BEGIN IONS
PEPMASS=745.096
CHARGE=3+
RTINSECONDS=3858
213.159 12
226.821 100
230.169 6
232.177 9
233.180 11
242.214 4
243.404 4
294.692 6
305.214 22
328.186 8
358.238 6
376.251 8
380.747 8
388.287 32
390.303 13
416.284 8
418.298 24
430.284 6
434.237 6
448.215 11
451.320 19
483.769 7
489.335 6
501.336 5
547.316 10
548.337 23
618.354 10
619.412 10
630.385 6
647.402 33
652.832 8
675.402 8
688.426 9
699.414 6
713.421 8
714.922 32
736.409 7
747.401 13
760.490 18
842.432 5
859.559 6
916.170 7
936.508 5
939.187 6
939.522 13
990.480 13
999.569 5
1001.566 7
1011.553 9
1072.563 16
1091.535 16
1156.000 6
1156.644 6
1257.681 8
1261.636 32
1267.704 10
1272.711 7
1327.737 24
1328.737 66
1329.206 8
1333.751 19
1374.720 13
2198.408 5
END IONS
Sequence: LVDK[TMTpro]VIGITNEEAISTAR [99%]
PTMs: a TMTpro tag on K4
Calculated monoisotopic mass: 2232.2650 Da
Bond coverage: 11 of 17
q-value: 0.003
Stretches of unproven order: L1-V2, G7-I8, N10-E11, S15-R18
Matched peaks:
m/z 434.24: y4
m/z 547.32: y5
m/z 618.35: y6
m/z 747.40: y7
m/z 990.48: y9
m/z 1091.54: y10
m/z 1261.64: y12
m/z 1374.72: y13
m/z 213.16: b2
m/z 328.19: b3
m/z 760.49: b4
m/z 380.75: b4++
m/z 859.56: b5
m/z 430.28: b5++
m/z 305.21: whole tag

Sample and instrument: The digesting enzyme was trypsin. Spectrometer: Orbitrap Fusion Lumos.